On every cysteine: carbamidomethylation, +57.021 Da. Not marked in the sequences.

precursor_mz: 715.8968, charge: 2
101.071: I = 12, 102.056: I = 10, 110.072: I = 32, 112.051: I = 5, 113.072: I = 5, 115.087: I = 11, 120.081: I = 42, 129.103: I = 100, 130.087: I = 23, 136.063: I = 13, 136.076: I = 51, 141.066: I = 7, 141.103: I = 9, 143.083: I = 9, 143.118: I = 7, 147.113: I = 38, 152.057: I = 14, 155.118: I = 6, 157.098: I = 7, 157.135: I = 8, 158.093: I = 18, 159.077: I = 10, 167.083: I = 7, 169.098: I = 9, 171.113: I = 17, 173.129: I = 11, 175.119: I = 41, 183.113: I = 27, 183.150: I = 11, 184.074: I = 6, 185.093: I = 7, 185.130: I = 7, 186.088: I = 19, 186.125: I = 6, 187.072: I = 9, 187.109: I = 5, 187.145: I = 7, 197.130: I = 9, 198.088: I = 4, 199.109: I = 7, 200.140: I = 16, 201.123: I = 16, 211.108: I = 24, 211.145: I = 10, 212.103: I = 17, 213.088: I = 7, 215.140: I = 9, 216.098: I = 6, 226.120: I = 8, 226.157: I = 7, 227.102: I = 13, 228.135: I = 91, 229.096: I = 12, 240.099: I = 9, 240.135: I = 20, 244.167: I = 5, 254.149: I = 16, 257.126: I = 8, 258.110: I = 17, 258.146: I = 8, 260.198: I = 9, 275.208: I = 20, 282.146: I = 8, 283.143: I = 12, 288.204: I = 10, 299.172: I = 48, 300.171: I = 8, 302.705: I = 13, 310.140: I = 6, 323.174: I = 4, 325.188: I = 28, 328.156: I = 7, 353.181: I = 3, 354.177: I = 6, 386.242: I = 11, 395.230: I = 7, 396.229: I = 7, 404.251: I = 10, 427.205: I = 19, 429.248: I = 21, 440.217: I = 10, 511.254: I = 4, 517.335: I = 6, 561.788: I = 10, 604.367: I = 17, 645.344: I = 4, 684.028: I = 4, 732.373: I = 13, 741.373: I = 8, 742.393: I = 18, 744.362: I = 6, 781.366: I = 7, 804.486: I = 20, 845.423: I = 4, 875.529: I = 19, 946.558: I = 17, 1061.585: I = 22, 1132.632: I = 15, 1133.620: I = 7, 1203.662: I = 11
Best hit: LNAADAASLSIEKK (secure, 99%)
PTMs: none
Formula: C61H107N17O22
Calculated mass: 1429.7777 Da
Share of listed intensity explained: 39%
Protein match: Transaldolase (NCU02136, Q7SE40)
Location: 264-277
Observed mass: 1429.779 Da
Residues whose order the peaks leave open: L1-N2, S8-L9
Assignments: 102.056 [imm. E], 129.103 [y1-18], 130.087 [y1-17], 147.113 [y1], 200.140 [a2], 211.108 [b2-17], 228.135 [b2], 257.126 [internal NAA], 258.110 [internal AAD], 275.208 [y2], 282.146 [b3-17], 299.172 [b3], 353.181 [b4-17], 386.242 [y3-18], 404.251 [y3], 517.335 [y4], 604.367 [y5], 804.486 [y7], 875.529 [y8], 946.558 [y9], 1061.585 [y10], 1132.632 [y11], 1203.662 [y12]

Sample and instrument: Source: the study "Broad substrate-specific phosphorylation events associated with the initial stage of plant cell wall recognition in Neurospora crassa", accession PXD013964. Material from Neurospora crassa was analysed. The peptides come from proteins digested with trypsin. Which instrument? Q Exactive.